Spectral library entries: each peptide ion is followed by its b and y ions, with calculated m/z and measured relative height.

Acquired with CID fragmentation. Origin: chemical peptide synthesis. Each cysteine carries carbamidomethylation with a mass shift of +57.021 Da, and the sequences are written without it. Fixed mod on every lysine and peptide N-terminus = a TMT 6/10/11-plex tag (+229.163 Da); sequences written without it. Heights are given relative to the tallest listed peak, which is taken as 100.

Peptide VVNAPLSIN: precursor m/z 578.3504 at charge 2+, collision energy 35
246.145[20%] <y2>|329.239[10%] <b1>|333.177[20%] <y3>|428.307[20%] <b2>
446.261[100%] <y4>|542.350[30%] <b3>|543.314[70%] <y5>|613.387[100%] <b4>
614.351[30%] <y6>|728.394[20%] <y7>|823.524[60%] <b6>|910.556[80%] <b7>
1023.640[30%] <b8>

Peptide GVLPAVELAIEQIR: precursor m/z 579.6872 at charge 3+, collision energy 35
175.119[23%] <y1>|287.192[6%] <b1>|288.203[32%] <y2>|329.698[16%] <y5²⁺>
365.216[3%] <y6²⁺>|386.260[13%] <b2>|416.262[58%] <y3>|421.758[16%] <y7²⁺>
486.280[23%] <y8²⁺>|499.344[19%] <b3>|535.814[42%] <y9²⁺>|545.304[100%] <y4>
571.332[45%] <y10²⁺>|619.859[3%] <y11²⁺>|658.388[81%] <y5>|667.434[23%] <b5>
725.935[26%] <y13²⁺>|729.425[61%] <y6>|766.502[23%] <b6>|842.509[13%] <y7>
895.545[39%] <b7>|1008.629[6%] <b8>|1079.666[6%] <b9>

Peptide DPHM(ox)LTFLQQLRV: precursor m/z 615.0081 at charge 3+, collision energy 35
274.187[2%] <y2>|290.158[1%] <b3²⁺>|345.197[48%] <b1>|363.676[6%] <b4²⁺>
387.271[2%] <y3>|420.218[4%] <b5²⁺>|470.742[5%] <b6²⁺>|515.330[4%] <y4>
544.276[6%] <b7²⁺>|579.309[4%] <b3>|600.818[4%] <b8²⁺>|632.858[1%] <y10²⁺>
643.389[6%] <y5>|664.847[3%] <b9²⁺>|701.387[2%] <y11²⁺>|728.876[5%] <b10²⁺>
749.914[100%] <y12²⁺>|756.473[5%] <y6>|785.418[4%] <b11²⁺>|903.541[5%] <y7>
1004.589[4%] <y8>|1117.673[2%] <y9>

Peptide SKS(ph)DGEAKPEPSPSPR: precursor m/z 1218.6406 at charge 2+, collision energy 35
359.204[1%] <y3>|456.257[10%] <y4>|543.289[1%] <y5>|612.351[1%] <y9²⁺>
640.341[56%] <y6>|647.869[2%] <y10²⁺>|674.460[12%] <b2>|740.901[2%] <y12²⁺>
785.926[1%] <b8²⁺>|841.458[4%] <b3>|866.437[46%] <y8>|881.914[4%] <y14²⁺>
947.500[3%] <b11²⁺>|956.485[41%] <b4>|1039.542[4%] <b13²⁺>|1060.543[5%] <y15²⁺>
1083.058[14%] <b14²⁺>|1131.585[7%] <b15²⁺>|1142.549[9%] <b6>|1223.695[8%] <y9>
1294.732[23%] <y10>|1423.774[2%] <y11>|1480.796[100%] <y12>|1570.844[17%] <b8>
1595.823[7%] <y13>|1667.897[1%] <b9>|1762.821[1%] <y14>|1796.940[10%] <b10>

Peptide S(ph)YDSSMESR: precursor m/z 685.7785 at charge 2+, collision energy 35
262.151[49%] <y2>|391.194[6%] <y3>|397.169[18%] <b1>|406.166[2%] <y7²⁺>
522.234[8%] <y4>|560.232[2%] <b2>|609.266[16%] <y5>|675.259[43%] <b3>
696.298[100%] <y6>|762.291[5%] <b4>|811.325[13%] <y7>|849.323[1%] <b5>
974.388[31%] <y8>|980.363[3%] <b6>|1109.406[29%] <b7>|1196.438[7%] <b8>

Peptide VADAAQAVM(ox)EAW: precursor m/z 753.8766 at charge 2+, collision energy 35
276.134[4%] <y2>|329.239[4%] <b1>|400.276[2%] <b2>|405.177[4%] <y3>
515.303[9%] <b3>|552.212[60%] <y4>|586.340[11%] <b4>|657.377[13%] <b5>
722.318[33%] <y6>|785.435[20%] <b6>|850.376[11%] <y7>|856.473[22%] <b7>
921.413[4%] <y8>|955.541[100%] <b8>|1102.576[7%] <b9>|1107.478[4%] <y10>
1231.619[4%] <b10>|1302.656[2%] <b11>